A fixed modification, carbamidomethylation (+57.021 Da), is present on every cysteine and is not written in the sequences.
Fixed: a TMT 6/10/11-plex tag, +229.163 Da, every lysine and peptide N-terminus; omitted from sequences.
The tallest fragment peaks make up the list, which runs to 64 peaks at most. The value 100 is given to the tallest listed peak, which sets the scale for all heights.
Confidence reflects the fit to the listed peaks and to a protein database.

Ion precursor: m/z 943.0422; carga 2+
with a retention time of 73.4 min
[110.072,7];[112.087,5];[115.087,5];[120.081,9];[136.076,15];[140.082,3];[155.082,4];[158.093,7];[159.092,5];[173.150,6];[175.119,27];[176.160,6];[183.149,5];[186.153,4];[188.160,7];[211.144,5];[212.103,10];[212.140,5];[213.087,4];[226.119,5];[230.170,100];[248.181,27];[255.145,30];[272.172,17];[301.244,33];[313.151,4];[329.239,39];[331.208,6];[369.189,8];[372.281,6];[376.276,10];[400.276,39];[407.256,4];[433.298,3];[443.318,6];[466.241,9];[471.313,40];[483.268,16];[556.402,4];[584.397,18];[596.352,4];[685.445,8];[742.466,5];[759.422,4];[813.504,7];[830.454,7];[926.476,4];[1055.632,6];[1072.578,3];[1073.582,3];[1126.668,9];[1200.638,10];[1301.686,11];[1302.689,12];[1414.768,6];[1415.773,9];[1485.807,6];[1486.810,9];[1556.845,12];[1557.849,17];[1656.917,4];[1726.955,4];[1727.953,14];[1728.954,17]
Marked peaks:
112.087 → imm. R-NH3
136.076 → imm. Y
158.093 → y1-NH3
175.119 → y1
183.149 → int. LP-CO
211.144 → int. LP
212.103 → int. PN
230.170 → intact tag
255.145 → y2-NH3
272.172 → y2
301.244 → a1
329.239 → b1
369.189 → y3-NH3
372.281 → a2
400.276 → b2
443.318 → a3
466.241 → y4-NH3
471.313 → b3
483.268 → y4
556.402 → a4
584.397 → b4
596.352 → y5
685.445 → b5
742.466 → b6
759.422 → y6
813.504 → b7
830.454 → y7
1055.632 → b9
1072.578 → y9
1073.582 → y9 iso1
1126.668 → b10
1200.638 → y11
1301.686 → y12
1302.689 → y12 iso1
1414.768 → y13
1415.773 → y13 iso1
1485.807 → y14
1486.810 → y14 iso1
1556.845 → y15
1557.849 → y15 iso1
Rank 1: VAALTGAEIAYLPNPR
Match probability: 99%
Mass error: +1.4 ppm
Taxon: Synechococcus elongatus

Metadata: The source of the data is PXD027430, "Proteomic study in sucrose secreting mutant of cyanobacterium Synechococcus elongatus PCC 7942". Source species: Synechococcus elongatus PCC 7942 = FACHB-805. Recorded for this sample: strain: PCC 7942. The peptides result from digestion with trypsin. The peptides were measured on Q Exactive HF.